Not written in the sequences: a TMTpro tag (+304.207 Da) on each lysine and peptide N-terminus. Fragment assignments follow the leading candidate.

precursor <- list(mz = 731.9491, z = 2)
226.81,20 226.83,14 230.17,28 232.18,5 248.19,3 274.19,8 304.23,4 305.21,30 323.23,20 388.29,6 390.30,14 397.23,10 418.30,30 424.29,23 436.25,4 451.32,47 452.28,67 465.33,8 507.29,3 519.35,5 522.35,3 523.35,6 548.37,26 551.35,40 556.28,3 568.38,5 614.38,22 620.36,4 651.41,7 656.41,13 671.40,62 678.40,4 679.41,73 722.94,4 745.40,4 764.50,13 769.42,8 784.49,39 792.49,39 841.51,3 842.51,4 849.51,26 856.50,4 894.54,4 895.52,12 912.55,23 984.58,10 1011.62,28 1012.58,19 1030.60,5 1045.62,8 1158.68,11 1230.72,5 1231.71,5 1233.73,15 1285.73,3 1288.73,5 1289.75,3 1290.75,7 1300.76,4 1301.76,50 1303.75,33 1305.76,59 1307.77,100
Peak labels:
451.32	y1 +K
614.38	y2 +Y
671.40	y3 +G
784.49	y4 +L
912.55	y5 +Q
1011.62	y6 +V
452.28	b1 +F
551.35	b2 +V
679.41	b3 +Q
792.49	b4 +L
849.51	b5 +G
1012.58	b6 +Y
895.52	y5-NH3
424.29	a1
523.35	a2
651.41	a3
764.50	a4
984.58	a6
722.94	precursor-H2O^2
305.21	tag ion
Peptide call: FVQLGYK - 0.99
Modifications: only the fixed ones
Elemental formula: C58[13C]14H113N11[15N]4O16
Monoisotopic mass: 1461.8841 Da
Explained intensity: 51%
Cleavages seen: 6 of 6
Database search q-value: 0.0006

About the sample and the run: The peptides come from proteins digested with trypsin. For these measurements the instrument was Orbitrap Fusion Lumos.